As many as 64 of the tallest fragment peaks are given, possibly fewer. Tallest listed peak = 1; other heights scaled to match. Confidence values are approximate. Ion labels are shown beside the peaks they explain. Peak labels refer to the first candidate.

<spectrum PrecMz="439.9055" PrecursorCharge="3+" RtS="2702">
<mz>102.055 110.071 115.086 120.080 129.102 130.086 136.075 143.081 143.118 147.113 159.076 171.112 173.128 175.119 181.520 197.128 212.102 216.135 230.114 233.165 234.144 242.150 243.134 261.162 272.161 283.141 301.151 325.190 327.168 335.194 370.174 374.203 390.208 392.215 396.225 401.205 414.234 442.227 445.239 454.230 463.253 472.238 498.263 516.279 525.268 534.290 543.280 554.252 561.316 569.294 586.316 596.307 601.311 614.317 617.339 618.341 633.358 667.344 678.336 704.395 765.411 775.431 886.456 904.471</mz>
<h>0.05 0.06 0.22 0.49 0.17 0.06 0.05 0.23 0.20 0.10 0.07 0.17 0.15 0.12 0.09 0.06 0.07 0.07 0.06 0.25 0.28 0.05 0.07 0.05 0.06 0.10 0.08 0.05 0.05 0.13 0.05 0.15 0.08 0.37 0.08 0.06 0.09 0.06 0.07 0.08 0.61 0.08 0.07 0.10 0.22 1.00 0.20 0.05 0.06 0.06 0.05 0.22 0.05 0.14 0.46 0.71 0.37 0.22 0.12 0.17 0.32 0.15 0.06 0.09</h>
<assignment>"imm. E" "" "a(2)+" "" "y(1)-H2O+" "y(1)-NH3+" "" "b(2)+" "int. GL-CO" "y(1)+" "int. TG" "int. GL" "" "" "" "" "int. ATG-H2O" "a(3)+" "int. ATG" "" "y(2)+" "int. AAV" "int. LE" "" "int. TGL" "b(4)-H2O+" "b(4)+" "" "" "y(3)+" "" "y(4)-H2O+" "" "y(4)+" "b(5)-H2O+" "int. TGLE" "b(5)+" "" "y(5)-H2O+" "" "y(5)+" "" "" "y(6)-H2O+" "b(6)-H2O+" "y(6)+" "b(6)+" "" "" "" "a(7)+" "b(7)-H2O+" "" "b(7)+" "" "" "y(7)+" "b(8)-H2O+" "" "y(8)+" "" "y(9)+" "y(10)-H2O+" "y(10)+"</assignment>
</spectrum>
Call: AATGLEAAVAAGTSK
Posterior probability: 99%
Also possible: n/a
Calculated monoisotopic mass: 1316.6936 Da
Precursor error: +0.8 ppm
Share of listed intensity explained: 65%

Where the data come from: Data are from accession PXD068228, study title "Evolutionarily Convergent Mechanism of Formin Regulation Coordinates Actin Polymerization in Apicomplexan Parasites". Sample source (organism): Toxoplasma gondii ME49. Sample conditions: strain: ME49; extract: in-gel tryptic digest. Enzyme used for proteolysis: trypsin. MS/MS acquired on Orbitrap Eclipse.